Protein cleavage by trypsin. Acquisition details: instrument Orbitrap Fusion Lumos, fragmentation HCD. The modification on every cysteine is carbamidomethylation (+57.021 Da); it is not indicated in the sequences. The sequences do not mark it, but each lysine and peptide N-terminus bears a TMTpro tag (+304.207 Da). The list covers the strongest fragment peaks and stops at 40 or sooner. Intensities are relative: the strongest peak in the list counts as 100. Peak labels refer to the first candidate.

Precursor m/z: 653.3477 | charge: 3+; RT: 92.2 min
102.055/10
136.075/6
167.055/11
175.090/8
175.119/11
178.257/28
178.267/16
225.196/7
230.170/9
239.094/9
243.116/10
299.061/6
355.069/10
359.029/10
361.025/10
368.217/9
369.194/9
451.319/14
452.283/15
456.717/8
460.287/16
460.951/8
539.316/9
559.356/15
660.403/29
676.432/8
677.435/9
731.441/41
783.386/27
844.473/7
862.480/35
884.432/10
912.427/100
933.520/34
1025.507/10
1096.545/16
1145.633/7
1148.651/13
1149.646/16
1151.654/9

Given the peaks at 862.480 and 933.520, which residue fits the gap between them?
With a residue mass of 71.037, alanine (A) matches the gap of 71.040.

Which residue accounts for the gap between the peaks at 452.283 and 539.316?
Gap 87.033: serine (S), residue mass 87.032.

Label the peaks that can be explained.
imm. E 102.055; y1 175.119; b1 452.283; y4 460.287; b2 539.316; y5 559.356; y6 660.403; y7 731.441; b4 783.386; y8-H2O 844.473; y8 862.480; a5 884.432; b5 912.427; y9 933.520; b6 1025.507; b7 1096.545

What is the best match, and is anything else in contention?
FSN(deam)EEIAMATVTALR
Chance of being right: 95%